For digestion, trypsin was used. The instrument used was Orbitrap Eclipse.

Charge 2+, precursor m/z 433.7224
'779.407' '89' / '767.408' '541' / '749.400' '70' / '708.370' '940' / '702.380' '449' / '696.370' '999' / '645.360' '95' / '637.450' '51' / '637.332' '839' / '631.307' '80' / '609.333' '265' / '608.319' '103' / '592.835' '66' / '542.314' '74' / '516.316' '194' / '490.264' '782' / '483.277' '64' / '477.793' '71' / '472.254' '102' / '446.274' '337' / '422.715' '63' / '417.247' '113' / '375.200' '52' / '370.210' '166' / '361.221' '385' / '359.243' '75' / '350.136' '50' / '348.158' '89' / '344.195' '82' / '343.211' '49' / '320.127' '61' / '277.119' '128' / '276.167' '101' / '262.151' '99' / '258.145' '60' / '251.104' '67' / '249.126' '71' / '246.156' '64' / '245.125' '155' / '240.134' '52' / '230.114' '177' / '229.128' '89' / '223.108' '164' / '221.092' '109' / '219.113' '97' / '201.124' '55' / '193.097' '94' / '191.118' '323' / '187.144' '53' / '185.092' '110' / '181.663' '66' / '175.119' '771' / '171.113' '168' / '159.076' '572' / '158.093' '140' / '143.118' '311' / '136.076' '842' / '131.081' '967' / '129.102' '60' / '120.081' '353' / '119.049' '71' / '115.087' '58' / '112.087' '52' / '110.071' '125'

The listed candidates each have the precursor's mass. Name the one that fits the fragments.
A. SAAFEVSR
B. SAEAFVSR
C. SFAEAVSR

It's A: SAAFEVSR. A count of matched b and y ions gives 9 for A, 6 for B and 4 for C.

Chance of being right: 99%
Peak labels: 131.081 = a2+; 708.370 = y6+; 637.332 = y5+; 490.264 = y4+; 175.119 = y1+; 159.076 = b2+; 361.221 = y3+; 120.081 = imm. F; 191.118 = int. AF-CO; 230.114 = b3+; 245.125 = y2-NH3+; 158.093 = y1-NH3+; 277.119 = int. FE; 472.254 = y4-H2O+; 262.151 = y2+; 219.113 = int. AF; 779.407 = y7+; 348.158 = int. AFE; 344.195 = y3-NH3+; 249.126 = int. FE-CO; 112.087 = imm. R-NH3; 343.211 = y3-H2O+
Probable co-eluting peptide: VASYSLAR, 2+, precursor 433.74. Ions: 171.113 = b2+; 246.156 = y2+; 258.145 = b3+; 359.243 = y3+; 446.274 = y4+; 609.333 = y5+; 696.370 = y6+; 767.408 = y7+